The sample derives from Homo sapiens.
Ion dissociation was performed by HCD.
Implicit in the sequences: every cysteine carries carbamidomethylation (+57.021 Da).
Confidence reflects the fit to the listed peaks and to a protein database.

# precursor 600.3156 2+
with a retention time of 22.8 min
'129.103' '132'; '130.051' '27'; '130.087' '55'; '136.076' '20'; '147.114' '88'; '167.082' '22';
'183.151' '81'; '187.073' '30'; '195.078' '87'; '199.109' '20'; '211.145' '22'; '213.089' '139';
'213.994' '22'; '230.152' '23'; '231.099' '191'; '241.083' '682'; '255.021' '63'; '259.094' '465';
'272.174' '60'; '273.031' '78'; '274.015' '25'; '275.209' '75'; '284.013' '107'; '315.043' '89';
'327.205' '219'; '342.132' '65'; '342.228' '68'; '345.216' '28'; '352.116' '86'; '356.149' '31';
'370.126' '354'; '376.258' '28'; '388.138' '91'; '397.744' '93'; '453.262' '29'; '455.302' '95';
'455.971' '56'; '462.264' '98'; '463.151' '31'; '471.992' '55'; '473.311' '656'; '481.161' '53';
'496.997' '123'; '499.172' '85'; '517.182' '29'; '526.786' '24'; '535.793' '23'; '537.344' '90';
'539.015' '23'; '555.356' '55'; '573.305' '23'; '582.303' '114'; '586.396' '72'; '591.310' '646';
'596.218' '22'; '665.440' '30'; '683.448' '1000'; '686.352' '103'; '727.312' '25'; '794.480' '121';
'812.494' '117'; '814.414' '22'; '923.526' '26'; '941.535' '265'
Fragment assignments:
y1+ +K 147.11
y2+ +K 275.21
y3+ +T 376.26
y4+ +P 473.31
y5+ +L 586.40
y6+ +P 683.45
y6++ 342.23
y7+ +E 812.49
y8+ +E 941.54
y9++ +E 535.79
b2+ +EE 259.09
b3+ +E 388.14
b4+ +E 517.18
b6+ +PL 727.31
y1-H2O+ 129.10
y1-NH3+ 130.09
y4-H2O+ 455.30
y6-H2O+ 665.44
y7-H2O+ 794.48
y7-H2O++ 397.74
y8-H2O+ 923.53
y8-H2O++ 462.26
y9-H2O++ 526.79
b2-H2O+ 241.08
b3-H2O+ 370.13
b4-H2O+ 499.17
b5-H2O+ 596.22
a2+ 231.10
p-H2O++ 591.31
internal-PL-CO 183.15
internal-PT 199.11
internal-PL 211.15
internal-TK 230.15
internal-PTK 327.21
internal-EEP 356.15
internal-PLPTK 537.34
Sequence: EEEEPLPTKK
ID confidence: 0.99
Modified residues: none
Chemical formula: C52H86N12O20
Calculated monoisotopic mass: 1198.6081 Da
Share of listed intensity explained: 79%
Cleavages seen: 9 of 9
Protein: Anthrax toxin receptor 2 (ANTXR2, P58335)
Species: Homo sapiens
Observed mass: 1198.617 Da
Residues the ladder does not order: none